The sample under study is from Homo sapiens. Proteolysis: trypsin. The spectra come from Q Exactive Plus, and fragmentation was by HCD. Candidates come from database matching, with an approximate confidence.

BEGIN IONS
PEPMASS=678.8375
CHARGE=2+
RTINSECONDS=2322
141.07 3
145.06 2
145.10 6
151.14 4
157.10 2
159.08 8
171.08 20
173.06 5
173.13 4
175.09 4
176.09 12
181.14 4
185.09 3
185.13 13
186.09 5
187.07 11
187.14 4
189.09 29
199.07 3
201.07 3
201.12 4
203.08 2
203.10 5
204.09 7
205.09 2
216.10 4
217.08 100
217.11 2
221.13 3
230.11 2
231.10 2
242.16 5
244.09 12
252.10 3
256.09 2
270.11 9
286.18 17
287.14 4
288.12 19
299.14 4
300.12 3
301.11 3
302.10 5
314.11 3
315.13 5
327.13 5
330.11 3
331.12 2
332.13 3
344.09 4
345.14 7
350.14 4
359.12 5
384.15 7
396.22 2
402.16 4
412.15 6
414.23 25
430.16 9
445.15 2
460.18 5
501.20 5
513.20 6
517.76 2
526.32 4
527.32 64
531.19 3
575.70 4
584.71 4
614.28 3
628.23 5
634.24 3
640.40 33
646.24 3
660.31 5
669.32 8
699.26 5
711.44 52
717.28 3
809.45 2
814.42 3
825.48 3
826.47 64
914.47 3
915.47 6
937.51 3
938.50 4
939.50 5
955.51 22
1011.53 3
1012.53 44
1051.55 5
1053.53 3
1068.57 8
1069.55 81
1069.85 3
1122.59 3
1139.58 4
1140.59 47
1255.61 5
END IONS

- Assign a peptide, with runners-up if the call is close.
  TDAGGEDAILQTR(+10.01), probability 99%

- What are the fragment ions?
  217.08: b(2), 1069.55: y(10), 527.32: y(4), 826.47: y(7), 711.44: y(6), 1140.59: y(11), 1012.53: y(9), 640.40: y(5), 189.09: a(2), 414.23: y(3), 955.51: y(8), 288.12: b(3), 286.18: y(2), 185.13: y(1), 244.09: internal DAG, 187.07: internal DA, 270.11: b(3)-H2O, 159.08: internal DA-CO, 345.14: b(4), 384.15: b(5)-H2O, 513.20: b(6)-H2O, 699.26: b(8)-H2O, 1255.61: y(12), 315.13: internal AGGE, 302.10: internal GED, 359.12: internal GGED, 1051.55: y(10)-H2O, 327.13: b(4)-H2O, 186.09: internal AGG, 402.16: b(5), 301.11: internal DAGG, 199.07: b(2)-H2O, 646.24: b(7), 937.51: y(8)-H2O, 230.11: internal QT, 809.45: y(7)-NH3

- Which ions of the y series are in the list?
  y1, y2, y3, y4, y5, y6, y7, y8, y9, y10, y11 and y12.

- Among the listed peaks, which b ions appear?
  b2, b3, b4, b5 and b7.

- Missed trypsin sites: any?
  None.

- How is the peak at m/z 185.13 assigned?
  Peak at m/z 185.13, assigned y(1): the last residue (R), charge 1+.